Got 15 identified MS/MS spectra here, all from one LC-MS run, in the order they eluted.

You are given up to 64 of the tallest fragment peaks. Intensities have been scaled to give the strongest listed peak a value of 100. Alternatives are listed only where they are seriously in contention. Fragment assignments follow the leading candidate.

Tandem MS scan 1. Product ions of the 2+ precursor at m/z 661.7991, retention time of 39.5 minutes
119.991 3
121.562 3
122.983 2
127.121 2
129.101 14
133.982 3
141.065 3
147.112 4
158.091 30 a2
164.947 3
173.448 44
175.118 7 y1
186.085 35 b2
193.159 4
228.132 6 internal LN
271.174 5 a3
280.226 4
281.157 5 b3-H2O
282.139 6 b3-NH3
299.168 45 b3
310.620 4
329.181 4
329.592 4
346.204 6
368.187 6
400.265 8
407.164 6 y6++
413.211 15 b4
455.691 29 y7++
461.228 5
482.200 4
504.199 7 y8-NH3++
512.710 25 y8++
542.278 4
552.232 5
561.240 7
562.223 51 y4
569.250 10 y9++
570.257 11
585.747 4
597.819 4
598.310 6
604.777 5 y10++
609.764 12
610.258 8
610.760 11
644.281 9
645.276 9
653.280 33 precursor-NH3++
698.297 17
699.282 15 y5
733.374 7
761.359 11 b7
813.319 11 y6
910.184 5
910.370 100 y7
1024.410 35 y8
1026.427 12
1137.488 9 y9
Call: NALNPNHPC[+58.0055]ER 90%

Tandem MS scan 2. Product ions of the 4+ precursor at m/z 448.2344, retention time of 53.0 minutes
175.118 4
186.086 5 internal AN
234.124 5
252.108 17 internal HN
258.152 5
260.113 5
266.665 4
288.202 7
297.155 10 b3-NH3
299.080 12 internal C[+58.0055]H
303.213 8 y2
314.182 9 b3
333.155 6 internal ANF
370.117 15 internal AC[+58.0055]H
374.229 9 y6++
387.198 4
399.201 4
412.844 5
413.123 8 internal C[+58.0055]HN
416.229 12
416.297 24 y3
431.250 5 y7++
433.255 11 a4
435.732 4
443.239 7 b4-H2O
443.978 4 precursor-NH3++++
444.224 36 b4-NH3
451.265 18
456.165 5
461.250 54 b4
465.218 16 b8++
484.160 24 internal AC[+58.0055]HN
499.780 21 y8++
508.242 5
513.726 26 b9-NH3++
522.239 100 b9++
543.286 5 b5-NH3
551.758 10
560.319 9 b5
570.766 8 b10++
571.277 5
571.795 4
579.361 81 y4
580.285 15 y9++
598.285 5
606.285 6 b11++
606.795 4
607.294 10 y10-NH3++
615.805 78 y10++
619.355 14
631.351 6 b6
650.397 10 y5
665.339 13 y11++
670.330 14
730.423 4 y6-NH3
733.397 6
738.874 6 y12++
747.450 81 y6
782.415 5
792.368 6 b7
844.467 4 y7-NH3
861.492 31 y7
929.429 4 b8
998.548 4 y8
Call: KANFVAC[+58.0055]HNPAYIRK 90%

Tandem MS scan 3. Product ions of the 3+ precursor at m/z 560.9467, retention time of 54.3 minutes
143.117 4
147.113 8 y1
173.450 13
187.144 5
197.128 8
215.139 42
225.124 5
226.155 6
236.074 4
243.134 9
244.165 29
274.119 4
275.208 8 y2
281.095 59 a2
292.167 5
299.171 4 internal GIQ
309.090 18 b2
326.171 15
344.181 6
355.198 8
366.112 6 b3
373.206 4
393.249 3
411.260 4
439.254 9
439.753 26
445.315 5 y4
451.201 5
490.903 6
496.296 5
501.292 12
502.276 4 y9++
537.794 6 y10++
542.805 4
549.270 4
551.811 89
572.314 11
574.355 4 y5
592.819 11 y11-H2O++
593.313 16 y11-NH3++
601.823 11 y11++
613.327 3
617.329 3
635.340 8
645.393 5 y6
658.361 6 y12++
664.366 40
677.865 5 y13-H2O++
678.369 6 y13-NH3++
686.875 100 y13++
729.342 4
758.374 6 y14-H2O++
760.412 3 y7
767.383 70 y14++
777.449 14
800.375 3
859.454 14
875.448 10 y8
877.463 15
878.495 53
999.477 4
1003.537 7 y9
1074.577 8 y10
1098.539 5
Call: FC[+58.0055]GIQAKDDAEAVKK 90%

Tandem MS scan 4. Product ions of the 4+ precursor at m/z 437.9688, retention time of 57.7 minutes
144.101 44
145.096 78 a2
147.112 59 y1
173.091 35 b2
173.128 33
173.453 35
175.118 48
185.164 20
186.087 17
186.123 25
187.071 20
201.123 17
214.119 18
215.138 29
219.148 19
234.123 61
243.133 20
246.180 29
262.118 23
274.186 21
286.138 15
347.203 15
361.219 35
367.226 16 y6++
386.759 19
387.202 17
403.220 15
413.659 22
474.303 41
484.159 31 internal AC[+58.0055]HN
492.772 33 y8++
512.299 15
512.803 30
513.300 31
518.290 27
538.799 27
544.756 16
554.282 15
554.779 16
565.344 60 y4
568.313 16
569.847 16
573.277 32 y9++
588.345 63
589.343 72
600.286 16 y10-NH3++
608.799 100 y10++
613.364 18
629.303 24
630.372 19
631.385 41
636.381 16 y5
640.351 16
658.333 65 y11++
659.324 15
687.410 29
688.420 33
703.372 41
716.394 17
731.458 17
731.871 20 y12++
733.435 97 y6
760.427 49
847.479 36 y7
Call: TANFVAC[+58.0055]HNPAYVRK 90%

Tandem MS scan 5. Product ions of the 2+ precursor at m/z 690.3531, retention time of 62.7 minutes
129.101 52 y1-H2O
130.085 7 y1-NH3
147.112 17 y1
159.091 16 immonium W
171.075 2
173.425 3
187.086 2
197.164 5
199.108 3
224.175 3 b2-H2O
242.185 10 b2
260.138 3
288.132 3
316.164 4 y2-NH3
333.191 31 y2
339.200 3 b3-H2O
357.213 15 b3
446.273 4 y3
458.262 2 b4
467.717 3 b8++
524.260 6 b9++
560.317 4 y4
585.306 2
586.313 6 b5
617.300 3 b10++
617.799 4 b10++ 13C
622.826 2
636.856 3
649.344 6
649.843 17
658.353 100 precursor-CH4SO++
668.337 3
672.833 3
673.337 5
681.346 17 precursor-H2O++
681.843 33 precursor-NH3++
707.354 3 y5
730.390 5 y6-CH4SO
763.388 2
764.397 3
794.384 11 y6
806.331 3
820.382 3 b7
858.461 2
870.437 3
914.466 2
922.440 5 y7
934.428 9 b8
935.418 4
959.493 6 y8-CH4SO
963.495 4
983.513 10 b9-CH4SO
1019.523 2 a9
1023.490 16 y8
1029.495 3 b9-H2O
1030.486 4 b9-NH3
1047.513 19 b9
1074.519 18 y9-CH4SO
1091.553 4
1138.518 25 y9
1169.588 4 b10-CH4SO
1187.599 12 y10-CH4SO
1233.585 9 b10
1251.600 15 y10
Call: KLDTQSM[+15.9949]NLWK 99%

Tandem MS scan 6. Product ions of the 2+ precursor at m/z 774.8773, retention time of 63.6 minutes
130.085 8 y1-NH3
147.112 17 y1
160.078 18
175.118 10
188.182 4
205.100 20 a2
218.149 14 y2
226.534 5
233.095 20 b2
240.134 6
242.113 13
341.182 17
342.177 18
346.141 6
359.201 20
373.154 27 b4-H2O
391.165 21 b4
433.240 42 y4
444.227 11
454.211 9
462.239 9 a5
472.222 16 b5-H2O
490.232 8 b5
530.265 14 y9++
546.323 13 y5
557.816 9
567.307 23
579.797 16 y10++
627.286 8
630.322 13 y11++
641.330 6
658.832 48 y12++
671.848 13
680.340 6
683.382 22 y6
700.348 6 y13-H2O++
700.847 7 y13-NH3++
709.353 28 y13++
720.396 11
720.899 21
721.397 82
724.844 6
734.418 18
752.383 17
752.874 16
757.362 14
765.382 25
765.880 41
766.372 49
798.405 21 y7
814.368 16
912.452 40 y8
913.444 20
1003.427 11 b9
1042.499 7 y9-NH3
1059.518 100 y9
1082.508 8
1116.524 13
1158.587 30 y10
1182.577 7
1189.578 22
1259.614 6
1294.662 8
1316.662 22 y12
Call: MTGTVFNDHISQAK 99%

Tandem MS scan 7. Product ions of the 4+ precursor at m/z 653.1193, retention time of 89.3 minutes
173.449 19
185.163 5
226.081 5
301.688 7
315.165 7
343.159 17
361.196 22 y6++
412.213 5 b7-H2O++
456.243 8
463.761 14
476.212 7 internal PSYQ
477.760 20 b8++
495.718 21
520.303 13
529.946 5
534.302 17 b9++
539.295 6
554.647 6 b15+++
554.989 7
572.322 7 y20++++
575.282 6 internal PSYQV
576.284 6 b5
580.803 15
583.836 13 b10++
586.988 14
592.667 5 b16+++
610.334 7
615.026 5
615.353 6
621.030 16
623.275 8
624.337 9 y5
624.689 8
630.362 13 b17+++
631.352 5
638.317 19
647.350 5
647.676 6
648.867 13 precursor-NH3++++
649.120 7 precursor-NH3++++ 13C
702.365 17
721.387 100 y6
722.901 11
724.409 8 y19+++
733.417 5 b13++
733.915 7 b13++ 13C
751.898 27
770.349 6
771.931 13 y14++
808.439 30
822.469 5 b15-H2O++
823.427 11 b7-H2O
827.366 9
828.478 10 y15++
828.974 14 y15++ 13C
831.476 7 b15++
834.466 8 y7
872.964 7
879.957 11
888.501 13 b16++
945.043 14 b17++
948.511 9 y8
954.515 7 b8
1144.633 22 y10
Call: [-17.0265]-QIVDHKHILVNGKPVNIPSYQVK 90%

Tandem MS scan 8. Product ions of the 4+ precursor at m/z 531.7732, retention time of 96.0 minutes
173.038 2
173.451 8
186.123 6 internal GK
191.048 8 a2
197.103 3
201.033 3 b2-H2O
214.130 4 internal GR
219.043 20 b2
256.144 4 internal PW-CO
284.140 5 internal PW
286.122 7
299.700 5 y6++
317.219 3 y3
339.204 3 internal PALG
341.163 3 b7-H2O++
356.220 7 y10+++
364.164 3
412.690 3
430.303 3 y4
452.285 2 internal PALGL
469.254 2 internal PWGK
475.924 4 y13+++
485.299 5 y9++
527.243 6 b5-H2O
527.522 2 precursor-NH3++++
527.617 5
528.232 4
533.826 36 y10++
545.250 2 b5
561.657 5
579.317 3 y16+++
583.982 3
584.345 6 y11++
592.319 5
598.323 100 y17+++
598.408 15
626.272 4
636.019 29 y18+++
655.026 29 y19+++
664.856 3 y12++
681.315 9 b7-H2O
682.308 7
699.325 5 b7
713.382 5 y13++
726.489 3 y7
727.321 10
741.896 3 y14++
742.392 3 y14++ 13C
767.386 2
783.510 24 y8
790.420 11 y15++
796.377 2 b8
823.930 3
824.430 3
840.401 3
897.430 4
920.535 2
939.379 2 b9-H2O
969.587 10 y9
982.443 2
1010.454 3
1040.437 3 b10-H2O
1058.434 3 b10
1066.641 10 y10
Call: C[+58.0055]GIGRPGPC[+58.0055]TPWGKPALGLK 90%

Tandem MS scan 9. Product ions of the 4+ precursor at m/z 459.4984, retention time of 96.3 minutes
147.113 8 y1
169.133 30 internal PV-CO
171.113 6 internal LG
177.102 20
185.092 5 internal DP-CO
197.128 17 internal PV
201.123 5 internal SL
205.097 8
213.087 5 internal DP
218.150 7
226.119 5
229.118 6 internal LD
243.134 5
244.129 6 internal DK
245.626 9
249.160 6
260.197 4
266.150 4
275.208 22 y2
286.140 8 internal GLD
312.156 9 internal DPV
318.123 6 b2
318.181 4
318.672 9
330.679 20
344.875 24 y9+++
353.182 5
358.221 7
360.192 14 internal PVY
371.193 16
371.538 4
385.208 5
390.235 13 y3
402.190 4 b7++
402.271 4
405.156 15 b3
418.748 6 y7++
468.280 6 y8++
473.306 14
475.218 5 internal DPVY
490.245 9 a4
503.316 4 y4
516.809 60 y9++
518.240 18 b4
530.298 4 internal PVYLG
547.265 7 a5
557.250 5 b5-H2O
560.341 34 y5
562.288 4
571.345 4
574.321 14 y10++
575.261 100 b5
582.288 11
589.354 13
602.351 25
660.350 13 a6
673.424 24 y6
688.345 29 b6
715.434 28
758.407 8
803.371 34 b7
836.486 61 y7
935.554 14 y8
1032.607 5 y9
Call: C[+58.0055]RSLGLDPVYLGIDKK 90%
Apparently also in the isolation window: GFIEAALKA, charge 2, m/z 460.27; its peaks: b2 205.10; y2 218.15; b3 318.18; y4 402.27; y5 473.31; y6 602.35; y7 715.43

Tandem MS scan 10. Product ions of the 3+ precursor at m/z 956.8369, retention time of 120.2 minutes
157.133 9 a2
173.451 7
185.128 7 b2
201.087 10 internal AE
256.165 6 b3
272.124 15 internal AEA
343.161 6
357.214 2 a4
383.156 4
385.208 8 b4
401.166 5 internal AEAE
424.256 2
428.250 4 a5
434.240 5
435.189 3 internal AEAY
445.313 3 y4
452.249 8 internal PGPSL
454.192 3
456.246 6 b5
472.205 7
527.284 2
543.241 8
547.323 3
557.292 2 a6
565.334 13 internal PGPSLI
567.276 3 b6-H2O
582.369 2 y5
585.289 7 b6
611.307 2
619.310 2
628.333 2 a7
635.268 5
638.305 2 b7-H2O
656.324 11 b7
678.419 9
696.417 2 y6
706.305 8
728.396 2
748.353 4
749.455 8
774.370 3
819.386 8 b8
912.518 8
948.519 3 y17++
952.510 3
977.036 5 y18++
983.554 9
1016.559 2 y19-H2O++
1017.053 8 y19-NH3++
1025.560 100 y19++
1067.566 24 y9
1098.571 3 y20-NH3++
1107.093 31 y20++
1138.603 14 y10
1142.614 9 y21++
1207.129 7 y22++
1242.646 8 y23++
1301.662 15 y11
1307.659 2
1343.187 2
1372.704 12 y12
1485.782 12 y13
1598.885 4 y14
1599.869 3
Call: AIAEAEAYPGPSLIIAYAPC[+58.0055]INHGIKK 90%

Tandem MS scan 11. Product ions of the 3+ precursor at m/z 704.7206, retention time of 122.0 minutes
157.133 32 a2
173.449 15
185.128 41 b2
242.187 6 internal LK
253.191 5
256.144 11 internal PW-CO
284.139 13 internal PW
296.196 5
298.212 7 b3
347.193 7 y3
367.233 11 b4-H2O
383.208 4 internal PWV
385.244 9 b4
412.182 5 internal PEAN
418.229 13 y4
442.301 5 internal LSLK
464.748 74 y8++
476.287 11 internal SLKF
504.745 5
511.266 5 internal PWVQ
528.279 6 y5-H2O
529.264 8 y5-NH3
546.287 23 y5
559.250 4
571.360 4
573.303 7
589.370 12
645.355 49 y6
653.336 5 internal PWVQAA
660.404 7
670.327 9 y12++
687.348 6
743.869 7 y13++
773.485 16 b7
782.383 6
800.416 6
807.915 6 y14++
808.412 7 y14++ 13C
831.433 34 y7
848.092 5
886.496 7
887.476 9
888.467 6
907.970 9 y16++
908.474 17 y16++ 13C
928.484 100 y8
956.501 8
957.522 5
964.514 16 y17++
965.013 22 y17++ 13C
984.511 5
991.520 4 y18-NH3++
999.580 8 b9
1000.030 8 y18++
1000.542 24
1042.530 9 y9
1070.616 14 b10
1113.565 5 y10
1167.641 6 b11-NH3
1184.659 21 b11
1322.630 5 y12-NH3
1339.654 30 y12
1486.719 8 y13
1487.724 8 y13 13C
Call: IALSLKFPEANPWVQAAEK 99%

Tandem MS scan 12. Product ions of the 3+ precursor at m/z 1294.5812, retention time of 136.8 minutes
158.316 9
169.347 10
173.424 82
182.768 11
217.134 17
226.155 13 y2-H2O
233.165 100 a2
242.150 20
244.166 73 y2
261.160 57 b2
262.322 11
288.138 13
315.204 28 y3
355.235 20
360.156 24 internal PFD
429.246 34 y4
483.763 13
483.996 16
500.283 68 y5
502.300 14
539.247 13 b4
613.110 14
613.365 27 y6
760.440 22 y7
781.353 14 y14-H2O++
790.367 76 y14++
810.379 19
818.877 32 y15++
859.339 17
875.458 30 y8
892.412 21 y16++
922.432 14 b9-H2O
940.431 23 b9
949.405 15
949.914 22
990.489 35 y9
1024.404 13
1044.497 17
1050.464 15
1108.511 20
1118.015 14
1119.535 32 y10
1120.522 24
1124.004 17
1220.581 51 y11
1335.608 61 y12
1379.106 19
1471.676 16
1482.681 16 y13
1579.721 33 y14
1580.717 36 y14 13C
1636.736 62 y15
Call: FIYDSGSGLSVKADDNDEANFGPFDTEDDFLANAPK 99%

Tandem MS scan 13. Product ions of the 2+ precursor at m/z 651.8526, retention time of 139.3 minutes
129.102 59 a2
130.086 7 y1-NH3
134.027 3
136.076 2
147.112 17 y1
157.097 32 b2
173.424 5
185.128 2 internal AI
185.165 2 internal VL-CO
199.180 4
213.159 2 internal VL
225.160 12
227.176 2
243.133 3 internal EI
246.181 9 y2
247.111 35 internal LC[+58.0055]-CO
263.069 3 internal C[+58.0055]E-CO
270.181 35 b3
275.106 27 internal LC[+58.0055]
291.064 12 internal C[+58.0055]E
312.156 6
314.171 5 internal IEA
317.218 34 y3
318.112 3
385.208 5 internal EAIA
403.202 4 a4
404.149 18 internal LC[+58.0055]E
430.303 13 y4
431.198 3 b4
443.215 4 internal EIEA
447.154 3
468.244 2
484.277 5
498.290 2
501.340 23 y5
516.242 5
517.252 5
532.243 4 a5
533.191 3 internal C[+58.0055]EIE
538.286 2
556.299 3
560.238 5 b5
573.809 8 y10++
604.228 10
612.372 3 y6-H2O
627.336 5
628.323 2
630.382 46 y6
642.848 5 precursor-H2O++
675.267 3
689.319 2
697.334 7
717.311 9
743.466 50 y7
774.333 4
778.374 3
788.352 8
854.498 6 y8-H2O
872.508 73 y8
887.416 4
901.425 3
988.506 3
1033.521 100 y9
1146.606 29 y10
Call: GVLC[+58.0055]EIEAIAVK 90%

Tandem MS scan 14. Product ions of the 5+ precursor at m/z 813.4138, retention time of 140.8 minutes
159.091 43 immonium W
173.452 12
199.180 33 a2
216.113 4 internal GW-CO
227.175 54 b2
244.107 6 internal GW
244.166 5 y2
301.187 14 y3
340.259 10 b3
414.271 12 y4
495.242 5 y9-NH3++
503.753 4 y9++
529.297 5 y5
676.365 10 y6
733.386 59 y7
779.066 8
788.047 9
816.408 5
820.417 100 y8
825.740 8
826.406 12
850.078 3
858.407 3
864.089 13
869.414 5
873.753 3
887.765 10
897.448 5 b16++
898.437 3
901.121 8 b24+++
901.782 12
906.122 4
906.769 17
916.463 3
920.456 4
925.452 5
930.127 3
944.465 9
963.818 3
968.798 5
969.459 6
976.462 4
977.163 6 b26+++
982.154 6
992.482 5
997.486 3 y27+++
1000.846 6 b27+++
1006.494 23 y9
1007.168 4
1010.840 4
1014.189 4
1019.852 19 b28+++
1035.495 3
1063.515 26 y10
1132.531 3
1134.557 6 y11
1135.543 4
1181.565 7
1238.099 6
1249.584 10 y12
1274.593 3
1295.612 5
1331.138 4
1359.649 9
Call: LLLPVDHVEGKEFSNDTEHKVVDVIDAGWSGFDIGPK 90%

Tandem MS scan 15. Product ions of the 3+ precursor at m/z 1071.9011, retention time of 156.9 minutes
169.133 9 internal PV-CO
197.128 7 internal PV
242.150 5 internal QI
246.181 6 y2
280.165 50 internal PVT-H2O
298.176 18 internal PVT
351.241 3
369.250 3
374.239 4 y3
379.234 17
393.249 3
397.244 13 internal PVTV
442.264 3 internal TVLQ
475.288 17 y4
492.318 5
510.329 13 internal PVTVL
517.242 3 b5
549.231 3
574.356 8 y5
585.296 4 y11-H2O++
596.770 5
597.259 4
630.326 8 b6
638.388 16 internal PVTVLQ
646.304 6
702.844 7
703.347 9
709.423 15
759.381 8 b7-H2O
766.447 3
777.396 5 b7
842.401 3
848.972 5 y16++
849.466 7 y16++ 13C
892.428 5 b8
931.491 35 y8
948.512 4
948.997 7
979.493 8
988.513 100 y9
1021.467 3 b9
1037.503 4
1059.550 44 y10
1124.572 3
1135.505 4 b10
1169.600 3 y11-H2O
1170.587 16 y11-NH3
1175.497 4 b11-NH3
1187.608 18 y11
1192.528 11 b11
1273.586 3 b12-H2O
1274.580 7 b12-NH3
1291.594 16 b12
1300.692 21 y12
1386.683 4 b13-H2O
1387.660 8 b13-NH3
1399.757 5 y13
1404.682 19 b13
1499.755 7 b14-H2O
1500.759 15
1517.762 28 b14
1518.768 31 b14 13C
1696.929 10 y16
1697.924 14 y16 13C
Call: VGMTQIFDENGVLIPVTVLQAGPC[+58.0055]VVTQVK 90%

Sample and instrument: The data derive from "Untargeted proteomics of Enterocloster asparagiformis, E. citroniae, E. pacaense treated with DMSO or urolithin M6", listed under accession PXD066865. Protease: trypsin. These spectra were measured on Orbitrap Fusion.